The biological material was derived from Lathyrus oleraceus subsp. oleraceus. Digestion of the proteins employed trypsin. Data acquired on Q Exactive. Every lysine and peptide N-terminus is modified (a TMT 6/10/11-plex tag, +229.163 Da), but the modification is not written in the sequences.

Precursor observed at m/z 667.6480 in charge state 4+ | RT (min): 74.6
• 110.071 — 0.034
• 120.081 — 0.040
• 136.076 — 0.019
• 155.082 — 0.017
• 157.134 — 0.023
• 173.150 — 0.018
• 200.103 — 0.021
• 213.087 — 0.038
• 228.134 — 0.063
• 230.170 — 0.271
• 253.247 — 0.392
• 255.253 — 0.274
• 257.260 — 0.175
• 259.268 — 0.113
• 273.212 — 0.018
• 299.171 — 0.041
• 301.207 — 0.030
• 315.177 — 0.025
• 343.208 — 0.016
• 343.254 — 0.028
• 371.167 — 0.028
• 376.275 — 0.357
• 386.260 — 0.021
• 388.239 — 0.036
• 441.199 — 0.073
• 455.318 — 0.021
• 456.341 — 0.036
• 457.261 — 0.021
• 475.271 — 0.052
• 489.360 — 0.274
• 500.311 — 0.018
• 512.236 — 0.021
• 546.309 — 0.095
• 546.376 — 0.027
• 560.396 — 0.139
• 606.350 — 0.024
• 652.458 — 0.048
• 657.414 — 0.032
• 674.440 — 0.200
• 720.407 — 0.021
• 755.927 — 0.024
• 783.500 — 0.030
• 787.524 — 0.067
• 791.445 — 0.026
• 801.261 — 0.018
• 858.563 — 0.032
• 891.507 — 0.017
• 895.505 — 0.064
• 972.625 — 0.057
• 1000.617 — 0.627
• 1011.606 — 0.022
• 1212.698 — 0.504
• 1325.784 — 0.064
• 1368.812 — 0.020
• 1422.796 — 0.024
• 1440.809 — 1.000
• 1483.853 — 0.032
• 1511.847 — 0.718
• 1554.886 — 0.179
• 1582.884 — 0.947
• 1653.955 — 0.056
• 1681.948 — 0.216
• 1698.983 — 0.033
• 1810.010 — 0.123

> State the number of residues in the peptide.
20 residues in total.

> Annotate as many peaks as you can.
  376.275 y1 +K
  489.360 y2 +L
  560.396 y3 +A
  674.440 y4 +N
  787.524 y5 +L
  858.563 y6 +A
  301.207 b1 +A
  388.239 b2 +S
  475.271 b3 +S
  546.309 b4 +A
  1000.617 b6 +PK
  1212.698 b8 +PD
  1325.784 b9 +I
  1440.809 b10 +D
  1511.847 b11 +A
  1582.884 b12 +A
  1681.948 b13 +V
  1810.010 b14 +Q
  657.414 y4-NH3
  457.261 b3-H2O
  1422.796 b10-H2O
  273.212 a1
  972.625 a6
  1483.853 a11
  1554.886 a12
  1653.955 a13
  200.103 int QA
  213.087 int PD
  228.134 int VQ
  299.171 int AVQ
  441.199 int PDID
  455.318 int PK
  512.236 int PDIDA
  895.505 int PKPDID
  230.170 intact tag

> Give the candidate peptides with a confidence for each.
ASSAPKPDIDAAVQALNALK
Confidence: 0.99

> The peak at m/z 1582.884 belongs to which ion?
mz=1582.884; ion=b12; description=the first 12 residues (ASSAPKPDIDAA), charge 1+